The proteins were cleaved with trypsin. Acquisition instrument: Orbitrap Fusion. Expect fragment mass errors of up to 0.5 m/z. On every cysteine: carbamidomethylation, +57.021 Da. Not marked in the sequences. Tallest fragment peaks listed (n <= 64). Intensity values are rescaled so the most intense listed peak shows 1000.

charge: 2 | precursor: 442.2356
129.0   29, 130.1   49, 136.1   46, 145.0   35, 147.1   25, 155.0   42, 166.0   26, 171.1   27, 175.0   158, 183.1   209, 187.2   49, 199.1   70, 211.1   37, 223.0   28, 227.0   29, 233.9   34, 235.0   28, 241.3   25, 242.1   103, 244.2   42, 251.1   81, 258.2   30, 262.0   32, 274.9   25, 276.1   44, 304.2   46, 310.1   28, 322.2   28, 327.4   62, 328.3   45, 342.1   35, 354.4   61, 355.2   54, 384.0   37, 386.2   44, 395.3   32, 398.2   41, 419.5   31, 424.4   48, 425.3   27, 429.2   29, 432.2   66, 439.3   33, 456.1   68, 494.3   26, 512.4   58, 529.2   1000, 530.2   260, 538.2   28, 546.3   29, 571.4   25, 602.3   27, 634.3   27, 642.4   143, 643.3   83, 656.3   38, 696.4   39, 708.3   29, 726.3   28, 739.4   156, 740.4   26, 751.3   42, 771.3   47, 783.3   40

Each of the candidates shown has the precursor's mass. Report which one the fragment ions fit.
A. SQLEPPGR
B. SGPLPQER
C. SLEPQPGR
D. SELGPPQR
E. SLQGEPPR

B, SGPLPQER. Match counts for b and y ions: 2 for A, 10 for B, 3 for C, 2 for D and 4 for E.

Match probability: 99%
Peak assignments: y4 (529.2), y4 13C (530.2), y1 (175.0), y6 (739.4), y5 (642.4), b3 (242.1), y3 (432.2), b4 (355.2), y2 (304.2), b2 (145.0), y6 13C (740.4)